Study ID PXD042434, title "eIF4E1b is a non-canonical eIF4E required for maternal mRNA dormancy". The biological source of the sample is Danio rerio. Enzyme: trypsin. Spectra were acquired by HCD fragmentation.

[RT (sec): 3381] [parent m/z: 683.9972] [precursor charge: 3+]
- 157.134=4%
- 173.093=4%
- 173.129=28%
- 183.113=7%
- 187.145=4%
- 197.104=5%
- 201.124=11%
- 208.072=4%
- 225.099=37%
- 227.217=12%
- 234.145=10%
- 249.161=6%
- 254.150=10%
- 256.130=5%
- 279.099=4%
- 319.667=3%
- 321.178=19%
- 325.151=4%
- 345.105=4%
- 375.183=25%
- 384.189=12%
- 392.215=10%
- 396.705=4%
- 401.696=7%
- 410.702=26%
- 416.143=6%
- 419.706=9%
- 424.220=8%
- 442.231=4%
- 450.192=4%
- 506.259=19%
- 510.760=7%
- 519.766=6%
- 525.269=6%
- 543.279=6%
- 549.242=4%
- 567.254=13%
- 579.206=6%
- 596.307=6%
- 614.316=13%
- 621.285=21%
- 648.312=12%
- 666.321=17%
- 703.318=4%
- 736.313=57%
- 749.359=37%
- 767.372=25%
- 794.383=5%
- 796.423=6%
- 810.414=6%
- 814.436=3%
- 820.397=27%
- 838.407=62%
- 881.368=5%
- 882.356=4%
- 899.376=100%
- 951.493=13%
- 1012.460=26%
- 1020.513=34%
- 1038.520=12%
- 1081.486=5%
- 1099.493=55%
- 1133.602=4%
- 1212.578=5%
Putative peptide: SHPGTSVTAISLYDDNASSK (99%)
Modifications: none | Molecular formula: C86H136N24O34 | Monoisotopic mass: 2048.9651 Da | Backbone bonds with an ion: 14 of 19 | Protein: palmitoyl-CoA hydrolase (ppt2a.1, F1RD68) | Location: 51-70 | Protein's organism: Danio rerio
Labelled peaks:
ion	m/z
internal TA	173.09
internal VT-CO	173.13
internal VT-H2O	183.11
a2	197.10
internal VT	201.12
b2	225.10
y2	234.15
internal PGT	256.13
internal YD	279.10
y3	321.18
internal DDN	345.11
b8++	384.19
y4	392.22
b9-H2O++	410.70
internal DDNA	416.14
b9++	419.71
internal PGTSV	442.23
y8++	450.19
y5	506.26
b11-H2O++	510.76
b11++	519.77
internal PGTSVT	543.28
b6-H2O	549.24
b6	567.25
y6	621.29
b7-H2O	648.31
b7	666.32
y7	736.31
b8-H2O	749.36
b8	767.37
a9	810.41
b9-H2O	820.40
b9	838.41
y8-H2O	881.37
y8-NH3	882.36
y8	899.38
b10	951.49
y9	1012.46
b11-H2O	1020.51
b11	1038.52
y10-H2O	1081.49
y10	1099.49
b12-H2O	1133.60
y11	1212.58